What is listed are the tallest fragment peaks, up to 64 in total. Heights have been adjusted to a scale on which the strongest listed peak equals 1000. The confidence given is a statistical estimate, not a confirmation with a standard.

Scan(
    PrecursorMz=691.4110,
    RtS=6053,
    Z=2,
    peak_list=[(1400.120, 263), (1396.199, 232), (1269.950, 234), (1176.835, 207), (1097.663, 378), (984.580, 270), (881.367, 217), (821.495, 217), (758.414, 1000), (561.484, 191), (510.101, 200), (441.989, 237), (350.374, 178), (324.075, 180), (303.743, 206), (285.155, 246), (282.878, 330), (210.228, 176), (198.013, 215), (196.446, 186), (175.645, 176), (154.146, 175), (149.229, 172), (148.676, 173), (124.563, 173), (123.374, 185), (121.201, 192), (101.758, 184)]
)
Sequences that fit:
1. NAVLLIPGALGSTR (confidence 60%)
Precursor neutral mass: 1380.807 Da
Fragment assignments: [(285.16, "b3"), (758.41, "y8"), (984.58, "y10"), (1097.66, "y11")]

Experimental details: Source species: Sparus aurata. Sample details: material: skin mucus; treatment: hypoxia. Digestion enzyme: trypsin. Acquired on Q Exactive.